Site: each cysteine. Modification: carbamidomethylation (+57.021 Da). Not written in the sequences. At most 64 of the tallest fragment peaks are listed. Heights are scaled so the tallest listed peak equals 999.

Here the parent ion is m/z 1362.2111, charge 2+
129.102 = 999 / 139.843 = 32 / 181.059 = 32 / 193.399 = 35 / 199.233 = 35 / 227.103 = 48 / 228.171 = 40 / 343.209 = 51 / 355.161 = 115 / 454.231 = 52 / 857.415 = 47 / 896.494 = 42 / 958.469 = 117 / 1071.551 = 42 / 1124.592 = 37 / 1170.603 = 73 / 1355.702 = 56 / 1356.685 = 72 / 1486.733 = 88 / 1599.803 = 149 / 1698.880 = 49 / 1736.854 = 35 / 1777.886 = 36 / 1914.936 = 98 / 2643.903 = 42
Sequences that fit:
  AGVKPEQVSEVIMGQVLTAGSGQNPAR: 90%
PTMs: none
Precursor error: +0.2 ppm
Share of listed intensity explained: 40%
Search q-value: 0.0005
Precursor neutral mass: 2722.408 Da
Annotated peaks: 1599.803 y16; 958.469 y10; 355.161 internal PEQ; 1914.936 y19; 1486.733 y15; 1170.603 y12; 1355.702 y14; 343.209 y3; 1698.880 y17; 857.415 y9; 896.494 b9; 1071.551 y11; 1124.592 b11

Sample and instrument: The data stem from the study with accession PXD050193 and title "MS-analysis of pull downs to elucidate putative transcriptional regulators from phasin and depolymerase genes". Organism of origin: Cupriavidus necator H16. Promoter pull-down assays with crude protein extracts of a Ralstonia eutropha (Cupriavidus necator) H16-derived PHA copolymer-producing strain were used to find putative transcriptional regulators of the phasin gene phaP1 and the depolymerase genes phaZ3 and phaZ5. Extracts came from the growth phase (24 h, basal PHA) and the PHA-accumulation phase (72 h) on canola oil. Recorded for this sample: strain: Re2058/pCB113 (derived from H16); material: promoter pull-down eluate from crude protein extract; medium: mineral salts medium with canola oil and urea; treatment: promoter DNA pull-down. Digestion was done with trypsin. The measurements were made on Q Exactive HF. Note that fragments of known charge are reported as if singly charged.